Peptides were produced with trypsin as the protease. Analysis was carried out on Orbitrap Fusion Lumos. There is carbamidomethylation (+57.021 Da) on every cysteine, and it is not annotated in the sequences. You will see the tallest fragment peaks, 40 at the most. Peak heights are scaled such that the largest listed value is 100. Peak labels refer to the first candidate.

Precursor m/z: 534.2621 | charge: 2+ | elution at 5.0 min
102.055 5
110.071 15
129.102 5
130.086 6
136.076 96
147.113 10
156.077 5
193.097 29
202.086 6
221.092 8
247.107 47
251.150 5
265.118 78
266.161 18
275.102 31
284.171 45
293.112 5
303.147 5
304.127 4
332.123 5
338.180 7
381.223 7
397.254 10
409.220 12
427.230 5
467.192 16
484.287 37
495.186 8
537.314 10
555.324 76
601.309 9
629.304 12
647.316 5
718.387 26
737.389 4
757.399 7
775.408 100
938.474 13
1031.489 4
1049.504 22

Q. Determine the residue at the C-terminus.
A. K, lysine.

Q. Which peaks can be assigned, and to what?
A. 775.408 -> y(7); 136.076 -> imm Y; 265.118 -> a(2); 555.324 -> y(5); 284.171 -> y(2); 484.287 -> y(4); 275.102 -> b(2)-H2O; 193.097 -> internal-YG-CO; 718.387 -> y(6); 266.161 -> y(2)-H2O; 110.071 -> imm H; 938.474 -> y(8); 409.220 -> internal-ASLH; 397.254 -> y(3); 537.314 -> y(5)-H2O; 147.113 -> y(1); 495.186 -> b(4)-H2O; 221.092 -> internal-YG; 757.399 -> y(7)-H2O; 338.180 -> internal-SLH; 130.086 -> y(1)-NH3; 129.102 -> y(1)-H2O; 251.150 -> internal-LH; 332.123 -> b(3)-H2O; 293.112 -> b(2); 102.055 -> a(1)

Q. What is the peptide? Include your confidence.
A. EYGYASLHK [0.99]

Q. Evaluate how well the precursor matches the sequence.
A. By calculation the m/z is 534.2615, which means an error of +1.2 ppm.

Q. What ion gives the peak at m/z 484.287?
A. The peak at m/z 484.287 is assigned to y(4), which represents the last 4 residues (SLHK), charge 1+.